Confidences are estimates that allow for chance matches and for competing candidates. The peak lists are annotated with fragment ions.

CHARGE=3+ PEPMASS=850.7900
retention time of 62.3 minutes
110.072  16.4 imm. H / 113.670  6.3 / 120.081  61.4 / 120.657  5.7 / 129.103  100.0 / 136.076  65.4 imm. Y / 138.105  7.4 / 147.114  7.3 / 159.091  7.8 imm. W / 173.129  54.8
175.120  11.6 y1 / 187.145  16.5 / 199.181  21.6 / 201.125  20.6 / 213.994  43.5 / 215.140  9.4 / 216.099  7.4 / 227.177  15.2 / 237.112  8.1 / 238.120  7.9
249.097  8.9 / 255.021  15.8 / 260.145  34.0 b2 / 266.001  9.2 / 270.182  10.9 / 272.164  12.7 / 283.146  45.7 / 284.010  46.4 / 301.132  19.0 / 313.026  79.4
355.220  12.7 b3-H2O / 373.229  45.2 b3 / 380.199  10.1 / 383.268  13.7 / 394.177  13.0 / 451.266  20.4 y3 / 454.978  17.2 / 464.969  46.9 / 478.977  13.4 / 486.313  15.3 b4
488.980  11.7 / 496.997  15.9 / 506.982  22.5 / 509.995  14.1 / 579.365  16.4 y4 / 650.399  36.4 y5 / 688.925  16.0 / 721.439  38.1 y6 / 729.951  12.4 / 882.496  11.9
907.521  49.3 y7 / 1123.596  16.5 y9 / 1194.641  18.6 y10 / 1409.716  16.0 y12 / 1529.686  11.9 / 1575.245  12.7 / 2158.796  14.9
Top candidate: MKLIILEHYSQASEWAAKYIR
Certainty: 0.99
Runners-up: -
PTMs: none | Monoisotopic mass: 2549.3465 Da | Mass error: +0.7 ppm | Share of listed intensity explained: 32% | Bonds covered: 12 of 20 | Organism: Homo sapiens | Residues the ladder does not order: M1-K2, I5-Y9, S10-Q11, S13-E14, Y19-I20

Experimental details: The biological material was derived from Homo sapiens. Digested with trypsin. The technique used to fragment the peptides was HCD.